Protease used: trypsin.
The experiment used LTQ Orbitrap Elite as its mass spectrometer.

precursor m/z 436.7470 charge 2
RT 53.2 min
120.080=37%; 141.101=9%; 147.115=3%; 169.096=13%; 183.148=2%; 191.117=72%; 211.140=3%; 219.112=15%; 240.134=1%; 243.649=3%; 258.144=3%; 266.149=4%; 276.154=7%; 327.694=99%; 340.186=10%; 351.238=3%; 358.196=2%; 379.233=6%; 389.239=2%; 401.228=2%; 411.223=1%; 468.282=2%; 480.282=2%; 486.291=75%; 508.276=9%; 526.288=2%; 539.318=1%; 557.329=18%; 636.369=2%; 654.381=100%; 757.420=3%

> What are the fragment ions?
147.115  y1
276.154  y2
389.239  y3
486.291  y4
243.649  y4++
557.329  y5
654.381  y6
327.694  y6++
401.228  y7++
219.112  b2
258.144  y2-H2O
468.282  y4-H2O
539.318  y5-H2O
636.369  y6-H2O
191.117  a2
141.101  internal PA-CO
169.096  internal PA
266.149  internal PAP
340.186  internal PIE
379.233  internal PAPI
411.223  internal APIE
508.276  internal PAPIE
120.080  Imm-F

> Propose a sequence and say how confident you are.
AFPAPIEK (99%)

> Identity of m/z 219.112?
m/z 219.112 is assigned as b2, that is, the first 2 residues (AF), charge 1+.